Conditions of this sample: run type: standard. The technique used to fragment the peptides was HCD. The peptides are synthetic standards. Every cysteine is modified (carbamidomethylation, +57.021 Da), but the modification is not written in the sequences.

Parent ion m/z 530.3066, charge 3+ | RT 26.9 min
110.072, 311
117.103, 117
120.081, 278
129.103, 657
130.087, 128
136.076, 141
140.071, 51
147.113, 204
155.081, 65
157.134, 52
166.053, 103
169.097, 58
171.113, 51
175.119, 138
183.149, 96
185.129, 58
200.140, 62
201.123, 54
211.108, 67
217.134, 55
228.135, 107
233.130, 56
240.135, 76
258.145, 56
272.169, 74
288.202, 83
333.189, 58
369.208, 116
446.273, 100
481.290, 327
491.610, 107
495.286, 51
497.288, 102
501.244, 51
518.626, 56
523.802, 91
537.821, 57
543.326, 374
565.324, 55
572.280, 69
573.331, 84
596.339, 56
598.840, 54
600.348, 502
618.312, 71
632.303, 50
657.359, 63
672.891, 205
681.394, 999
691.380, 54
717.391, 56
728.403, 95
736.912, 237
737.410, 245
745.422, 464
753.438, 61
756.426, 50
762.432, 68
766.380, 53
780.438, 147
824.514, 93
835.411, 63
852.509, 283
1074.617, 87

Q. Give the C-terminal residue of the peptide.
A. R = arginine.

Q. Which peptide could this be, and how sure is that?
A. VQGLRLGQHGPLTGR
Conf.: confident

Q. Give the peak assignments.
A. {"110.072": "imm(H)", "155.081": "GP internal", "171.113": "GL internal", "175.119": "y1+", "200.140": "a2+", "211.108": "b2-NH3+", "228.135": "b2+", "272.169": "y5++", "333.189": "y3+", "369.208": "y7++", "446.273": "y4+", "495.286": "b9++", "497.288": "y14+++", "523.802": "b10++", "543.326": "y5+", "596.339": "y11++", "600.348": "y6+", "681.394": "y13++", "736.912": "y14-NH3++", "737.410": "y7+", "745.422": "y14++", "824.514": "a8+", "852.509": "b8+"}